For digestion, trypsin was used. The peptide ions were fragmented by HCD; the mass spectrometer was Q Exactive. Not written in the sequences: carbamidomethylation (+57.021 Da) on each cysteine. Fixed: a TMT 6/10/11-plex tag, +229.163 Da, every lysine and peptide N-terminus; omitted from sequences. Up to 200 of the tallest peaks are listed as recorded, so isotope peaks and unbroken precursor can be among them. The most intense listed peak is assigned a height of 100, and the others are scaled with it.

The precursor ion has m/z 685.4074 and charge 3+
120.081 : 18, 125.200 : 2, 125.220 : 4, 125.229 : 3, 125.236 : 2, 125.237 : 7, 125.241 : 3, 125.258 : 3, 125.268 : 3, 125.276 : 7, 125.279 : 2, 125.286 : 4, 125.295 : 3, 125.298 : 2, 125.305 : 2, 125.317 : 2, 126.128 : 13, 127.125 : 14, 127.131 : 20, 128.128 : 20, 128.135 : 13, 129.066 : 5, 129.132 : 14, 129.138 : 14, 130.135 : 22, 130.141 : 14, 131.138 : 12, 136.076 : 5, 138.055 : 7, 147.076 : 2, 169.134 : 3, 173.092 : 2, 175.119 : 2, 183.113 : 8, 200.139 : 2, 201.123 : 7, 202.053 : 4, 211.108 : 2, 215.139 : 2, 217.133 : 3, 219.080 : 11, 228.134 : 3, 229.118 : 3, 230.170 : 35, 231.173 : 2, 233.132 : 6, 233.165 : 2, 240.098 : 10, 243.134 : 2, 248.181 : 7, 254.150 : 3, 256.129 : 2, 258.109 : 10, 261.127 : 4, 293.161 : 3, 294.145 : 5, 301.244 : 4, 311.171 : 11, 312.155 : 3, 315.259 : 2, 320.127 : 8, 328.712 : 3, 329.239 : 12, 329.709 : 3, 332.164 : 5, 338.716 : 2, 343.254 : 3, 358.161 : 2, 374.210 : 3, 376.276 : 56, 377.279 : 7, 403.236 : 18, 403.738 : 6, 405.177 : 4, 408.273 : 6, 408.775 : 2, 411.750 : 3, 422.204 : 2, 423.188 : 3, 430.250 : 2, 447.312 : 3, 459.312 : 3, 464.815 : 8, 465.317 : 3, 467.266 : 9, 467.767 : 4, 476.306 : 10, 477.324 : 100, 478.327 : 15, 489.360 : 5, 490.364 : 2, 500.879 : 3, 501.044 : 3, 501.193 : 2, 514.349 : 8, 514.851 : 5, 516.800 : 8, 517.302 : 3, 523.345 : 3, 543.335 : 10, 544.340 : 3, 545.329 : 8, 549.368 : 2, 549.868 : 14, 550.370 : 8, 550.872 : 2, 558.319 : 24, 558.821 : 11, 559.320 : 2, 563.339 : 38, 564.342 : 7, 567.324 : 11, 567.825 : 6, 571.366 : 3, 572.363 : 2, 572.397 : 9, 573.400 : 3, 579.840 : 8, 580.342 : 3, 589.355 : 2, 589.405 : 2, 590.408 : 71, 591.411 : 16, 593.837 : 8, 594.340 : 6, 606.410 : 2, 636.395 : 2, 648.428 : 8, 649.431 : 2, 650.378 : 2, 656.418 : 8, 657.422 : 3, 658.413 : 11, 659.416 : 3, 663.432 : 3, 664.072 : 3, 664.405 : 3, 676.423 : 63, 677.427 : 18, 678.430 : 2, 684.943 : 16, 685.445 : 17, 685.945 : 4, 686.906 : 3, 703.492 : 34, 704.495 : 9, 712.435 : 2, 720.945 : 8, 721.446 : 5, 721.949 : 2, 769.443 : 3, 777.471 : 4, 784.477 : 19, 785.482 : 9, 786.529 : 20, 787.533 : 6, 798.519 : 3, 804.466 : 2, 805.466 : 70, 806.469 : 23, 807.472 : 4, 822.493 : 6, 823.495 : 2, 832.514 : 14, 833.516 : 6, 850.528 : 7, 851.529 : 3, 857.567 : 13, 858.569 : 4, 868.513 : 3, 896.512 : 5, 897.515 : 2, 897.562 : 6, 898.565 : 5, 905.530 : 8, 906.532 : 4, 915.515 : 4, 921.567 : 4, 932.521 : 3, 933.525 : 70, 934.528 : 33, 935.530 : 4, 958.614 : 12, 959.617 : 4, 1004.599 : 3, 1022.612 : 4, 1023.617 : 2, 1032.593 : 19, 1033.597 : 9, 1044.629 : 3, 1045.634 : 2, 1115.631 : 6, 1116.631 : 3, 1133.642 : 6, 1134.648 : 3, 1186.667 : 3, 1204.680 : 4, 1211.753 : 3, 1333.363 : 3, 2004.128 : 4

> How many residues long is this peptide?
14 amino acid residues.

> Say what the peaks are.
376.276 y1+ +K | 477.324 y2+ +T | 590.408 y3+ +L | 703.492 y4+ +L | 850.528 y5+ +M[+15.9949] | 921.567 y6+ +A | 1022.612 y7+ +T | 329.239 b1+ +V | 476.306 b2+ +F | 563.339 b3+ +S | 676.423 b4+ +I | 805.466 b5+ +E | 933.525 b6+ +Q | 1032.593 b7+ +V | 1133.642 b8+ +T | 1204.680 b9+ +A | 459.312 y2-H2O+ | 572.397 y3-H2O+ | 786.529 y5-CH4SO+ | 832.514 y5-H2O+ | 857.567 y6-CH4SO+ | 958.614 y7-CH4SO+ | 1004.599 y7-H2O+ | 545.329 b3-H2O+ | 658.413 b4-H2O+ | 915.515 b6-H2O+ | 1115.631 b8-H2O+ | 1186.667 b9-H2O+ | 301.244 a1+ | 648.428 a4+ | 777.471 a5+ | 905.530 a6+ | 664.072 prec-CH4SO+++ | 173.092 int. TA | 183.113 int. SI-H2O | 200.139 int. QV-CO | 201.123 int. SI | 215.139 int. LT | 219.080 int. AM[+15.9949] | 228.134 int. QV | 233.132 int. M[+15.9949]L-CO | 240.098 int. EQ-H2O | 243.134 int. IE | 258.109 int. EQ | 261.127 int. M[+15.9949]L | 320.127 int. TAM[+15.9949] | 332.164 int. AM[+15.9949]L | 374.210 int. M[+15.9949]LL | 120.081 imm. F | 230.170 cleaved tag | 126.128 tag reporter | 127.125 tag reporter | 127.131 tag reporter | 128.128 tag reporter | 128.135 tag reporter | 129.132 tag reporter | 129.138 tag reporter | 130.135 tag reporter | 130.141 tag reporter | 131.138 tag reporter | 231.173 cleaved tag 13C | 377.279 y1+ 13C | 478.327 y2+ 13C | 564.342 b3+ 13C | 573.400 y3-H2O+ 13C | 591.411 y3+ 13C | 649.431 a4+ 13C | 659.416 b4-H2O+ 13C | 664.405 prec-CH4SO+++ 13C | 677.427 b4+ 13C | 678.430 b4+ 13C2 | 704.495 y4+ 13C | 787.533 y5-CH4SO+ 13C | 806.469 b5+ 13C | 807.472 b5+ 13C2 | 833.516 y5-H2O+ 13C | 851.529 y5+ 13C | 858.569 y6-CH4SO+ 13C | 906.532 a6+ 13C | 934.528 b6+ 13C | 935.530 b6+ 13C2 | 959.617 y7-CH4SO+ 13C | 1023.617 y7+ 13C | 1033.597 b7+ 13C | 1116.631 b8-H2O+ 13C | 1134.648 b8+ 13C

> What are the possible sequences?
VFSIEQVTAM[+15.9949]LLTK
How sure: confident, 99%
Other candidates: n/a

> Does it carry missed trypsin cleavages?
None present.

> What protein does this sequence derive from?
Heat shock protein 4b (uqcrq, A0A8C5A9V7), residues 158 to 171.